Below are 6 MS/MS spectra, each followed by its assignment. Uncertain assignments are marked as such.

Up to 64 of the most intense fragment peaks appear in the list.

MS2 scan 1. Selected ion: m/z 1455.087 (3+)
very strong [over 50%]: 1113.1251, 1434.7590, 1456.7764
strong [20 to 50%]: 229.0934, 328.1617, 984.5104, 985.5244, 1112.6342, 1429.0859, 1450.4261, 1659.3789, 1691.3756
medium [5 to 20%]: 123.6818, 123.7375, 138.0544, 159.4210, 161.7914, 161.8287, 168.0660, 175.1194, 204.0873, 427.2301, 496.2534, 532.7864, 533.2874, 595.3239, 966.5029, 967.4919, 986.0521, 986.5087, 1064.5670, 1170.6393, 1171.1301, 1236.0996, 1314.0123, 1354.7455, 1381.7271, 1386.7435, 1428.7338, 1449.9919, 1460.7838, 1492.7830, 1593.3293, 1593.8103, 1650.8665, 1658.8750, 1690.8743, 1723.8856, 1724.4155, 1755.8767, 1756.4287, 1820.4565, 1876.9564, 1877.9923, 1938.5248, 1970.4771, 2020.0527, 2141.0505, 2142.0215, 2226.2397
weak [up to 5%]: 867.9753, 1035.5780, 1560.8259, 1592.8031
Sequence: NNVVSVNKEPVAEPDIM(ox)ATN(deam)GVVHVITNVLQPPANRPQER
Confidence in the match: 0.25
Could also be: NNVVSVNKEPVAEPDIM(ox)ATNGVVHVITN(deam)VLQPPANRPQER (0.20); NNVVSVNKEPVAEPDIM(ox)ATNGVVHVITNVLQ(deam)PPANRPQER (0.10)
Localization is not certain.
Matched peaks (top candidate):
mz,ion
175.12,y1
229.09,b2
328.16,b3
427.23,b4
496.25,b5-H2O
532.79,y9 2+
533.29,y9 2+ M+1
595.32,b6-H2O
966.50,b9-H2O
967.49,y8
984.51,b9
1064.57,y9
1112.63,y20 2+
1386.74,y12-H2O
1434.76,y26-H2O 2+
1592.80,b15
1593.81,b15 M+1

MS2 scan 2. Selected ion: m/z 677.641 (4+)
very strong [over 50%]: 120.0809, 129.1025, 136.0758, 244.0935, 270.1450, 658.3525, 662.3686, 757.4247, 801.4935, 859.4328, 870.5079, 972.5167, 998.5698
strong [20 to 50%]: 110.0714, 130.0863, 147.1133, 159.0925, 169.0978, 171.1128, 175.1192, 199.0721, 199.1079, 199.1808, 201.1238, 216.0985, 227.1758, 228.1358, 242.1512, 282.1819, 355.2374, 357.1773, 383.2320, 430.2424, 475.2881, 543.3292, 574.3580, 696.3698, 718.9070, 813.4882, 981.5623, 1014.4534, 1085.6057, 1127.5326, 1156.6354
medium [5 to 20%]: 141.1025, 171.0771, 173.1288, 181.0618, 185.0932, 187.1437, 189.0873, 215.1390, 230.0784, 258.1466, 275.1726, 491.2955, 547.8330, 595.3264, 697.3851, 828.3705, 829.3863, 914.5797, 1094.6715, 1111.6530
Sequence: KLKQEVSPALNN(deam)LQQTLNIVTVQK
Confidence in the match: 0.55
Could also be: KLKQEVSPALN(deam)NLQQTLNIVTVQK (0.30)
Localization is not certain.
Matched peaks (top candidate):
mz,ion
129.10,y1-H2O
130.09,y1-NH3
147.11,y1
258.15,y2-NH3
275.17,y2
282.18,int PAL
357.18,int QEV
475.29,y4
491.30,b9 2+
547.83,b10 2+
574.36,y5
662.37,b12 2+
718.91,b13 2+
801.49,y7
813.49,b7
914.58,y8
981.56,b9
1094.67,b10

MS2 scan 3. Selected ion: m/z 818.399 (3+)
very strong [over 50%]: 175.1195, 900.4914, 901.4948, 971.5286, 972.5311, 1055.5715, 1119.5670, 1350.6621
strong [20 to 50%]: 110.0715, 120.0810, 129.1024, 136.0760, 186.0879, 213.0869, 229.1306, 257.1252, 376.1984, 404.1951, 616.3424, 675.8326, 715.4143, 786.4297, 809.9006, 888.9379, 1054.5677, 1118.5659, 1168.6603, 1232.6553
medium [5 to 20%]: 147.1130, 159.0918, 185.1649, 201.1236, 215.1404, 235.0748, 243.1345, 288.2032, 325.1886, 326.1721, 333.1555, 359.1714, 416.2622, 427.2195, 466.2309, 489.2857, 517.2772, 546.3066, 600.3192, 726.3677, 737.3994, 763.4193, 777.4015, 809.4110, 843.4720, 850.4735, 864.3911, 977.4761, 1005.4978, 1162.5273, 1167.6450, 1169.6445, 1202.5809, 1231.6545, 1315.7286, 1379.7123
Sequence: LEM(ox)SSLPDLTPTFNK(cam)LC(cam)GNSR
Confidence in the match: 0.35
Matched peaks:
mz,ion
120.08,imm. F
175.12,y1
215.14,a2
243.13,b2
326.17,b3-CH4SO
359.17,y3-NH3
376.20,y3
675.83,y11 2+
726.37,y12 2+
888.94,y15 2+
1005.50,y8
1350.66,y11

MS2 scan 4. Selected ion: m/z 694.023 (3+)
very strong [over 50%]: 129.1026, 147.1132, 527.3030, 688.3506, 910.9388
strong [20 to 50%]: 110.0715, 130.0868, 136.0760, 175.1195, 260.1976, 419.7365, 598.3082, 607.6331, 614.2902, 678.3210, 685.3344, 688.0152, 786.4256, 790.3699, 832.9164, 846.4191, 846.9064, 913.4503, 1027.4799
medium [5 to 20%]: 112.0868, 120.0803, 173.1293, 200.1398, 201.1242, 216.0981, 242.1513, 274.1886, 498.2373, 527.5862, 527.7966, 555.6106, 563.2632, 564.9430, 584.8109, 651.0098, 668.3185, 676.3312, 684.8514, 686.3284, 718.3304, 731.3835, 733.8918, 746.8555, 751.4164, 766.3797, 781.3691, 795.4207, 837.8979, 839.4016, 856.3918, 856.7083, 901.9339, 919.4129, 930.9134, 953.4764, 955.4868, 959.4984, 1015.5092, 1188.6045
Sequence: ERGVGDAINN(deam)GRDHSIQIK
Confidence in the match: 0.99
Modified residues: deamidation on N10 | Calculated mass: 2079.0457 Da | Backbone bonds with an ion: 11 of 18
Matched peaks:
mz,ion
110.07,imm. H
112.09,imm. R-NH3
129.10,y1-H2O
130.09,y1-NH3
147.11,y1
173.13,int SI-CO
201.12,int SI
242.15,int IQ
260.20,y2
527.30,y9 2+
584.81,y10 2+
614.29,b6
651.01,y18 3+
678.32,b13 2+
685.33,b7
688.02,parent-H2O 3+
688.35,parent-NH3 3+
733.89,y13 2+
746.86,b14 2+
790.37,b15 2+
837.90,b16-H2O 2+
846.91,b16 2+
901.93,b17-H2O 2+
910.94,b17 2+
1027.48,b10

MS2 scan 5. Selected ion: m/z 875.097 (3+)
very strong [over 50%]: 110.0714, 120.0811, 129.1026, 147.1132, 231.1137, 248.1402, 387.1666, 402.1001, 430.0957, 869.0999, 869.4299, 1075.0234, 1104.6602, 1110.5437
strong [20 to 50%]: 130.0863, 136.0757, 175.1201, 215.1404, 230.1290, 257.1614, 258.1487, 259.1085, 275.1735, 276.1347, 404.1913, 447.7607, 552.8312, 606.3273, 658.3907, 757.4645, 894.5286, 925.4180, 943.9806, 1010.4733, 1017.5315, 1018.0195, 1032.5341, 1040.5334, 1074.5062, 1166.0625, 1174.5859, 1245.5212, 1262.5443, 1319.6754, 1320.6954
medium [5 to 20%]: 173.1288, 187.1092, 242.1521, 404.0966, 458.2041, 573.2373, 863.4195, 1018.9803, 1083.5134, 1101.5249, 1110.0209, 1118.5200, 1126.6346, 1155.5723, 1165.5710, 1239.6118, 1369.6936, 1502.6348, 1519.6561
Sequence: QFQADFTSLSDQEPLHVAQALQK with a sodium ion in place of a proton (+21.982 Da); the site is not settled
Confidence in the match: 0.90
Matched peaks:
mz,ion
110.07,imm. H
120.08,imm. F
129.10,y1-H2O
130.09,y1-NH3
147.11,y1
242.15,int LQ
248.14,a2
257.16,y2-H2O
258.15,y2-NH3
259.11,b2-NH3
275.17,y2
276.13,b2
387.17,b3-NH3
404.19,b3
447.76,y8 2+
458.20,b4-NH3
552.83,y10 2+
573.24,b5-NH3
658.39,y6
757.46,y7
869.10,parent-H2O 3+
869.43,parent-NH3 3+
894.53,y8
925.42,b8
943.98,y17 2+
1010.47,b18-NH3 2+
1017.53,y18 2+
1018.98,b18 2+
1074.51,b19-NH3 2+
1075.02,y19 2+
1101.52,y20-H2O 2+
1104.66,y10
1110.02,b20-NH3 2+
1110.54,y20 2+
1118.52,b20 2+
1165.57,y21-H2O 2+
1166.06,b21-H2O 2+
1174.59,y21 2+
1239.61,y22-NH3 2+
1245.52,b11-NH3
1262.54,b11
1502.63,b13-NH3
1519.66,b13

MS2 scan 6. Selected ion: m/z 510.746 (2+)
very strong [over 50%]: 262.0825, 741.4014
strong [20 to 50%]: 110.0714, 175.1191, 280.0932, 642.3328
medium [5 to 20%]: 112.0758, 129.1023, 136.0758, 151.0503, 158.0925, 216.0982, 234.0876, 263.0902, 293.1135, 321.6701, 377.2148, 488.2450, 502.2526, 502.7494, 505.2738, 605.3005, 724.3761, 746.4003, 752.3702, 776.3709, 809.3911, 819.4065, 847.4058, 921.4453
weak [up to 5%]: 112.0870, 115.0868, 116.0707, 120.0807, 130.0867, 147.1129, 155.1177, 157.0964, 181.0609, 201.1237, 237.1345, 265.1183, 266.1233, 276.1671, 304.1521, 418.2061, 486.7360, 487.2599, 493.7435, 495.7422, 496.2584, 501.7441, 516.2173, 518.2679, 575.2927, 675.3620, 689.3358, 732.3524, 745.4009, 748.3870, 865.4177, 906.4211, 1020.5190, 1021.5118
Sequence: EQVHQTTR with a sodium ion in place of a proton (+21.982 Da); the site is not settled
Confidence in the match: 0.90
Matched peaks:
mz,ion
110.07,imm. H
112.09,imm. R-NH3
158.09,y1-NH3
175.12,y1
237.13,int VH
262.08,b2-H2O
266.12,int HQ
276.17,y2
280.09,b2
321.67,y5 2+
377.21,y3
487.26,y4-H2O
488.25,y4-NH3
501.74,parent-H2O 2+
505.27,y4
516.22,b4
642.33,y5
724.38,y6-NH3
741.40,y6

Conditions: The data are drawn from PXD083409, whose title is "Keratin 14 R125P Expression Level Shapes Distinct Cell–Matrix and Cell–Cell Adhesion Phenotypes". Sample species: Homo sapiens. The study asks how the expression level of the dominant keratin 14 R125P mutation, which causes epidermolysis bullosa simplex, reshapes the adhesome and matrisome. Integrin adhesion complexes were isolated from isogenic human keratinocyte lines expressing defined ratios of wild-type and mutant K14 and quantified by label-free spectral-count proteomics. The digestion used trypsin. Spectra from Q Exactive HF.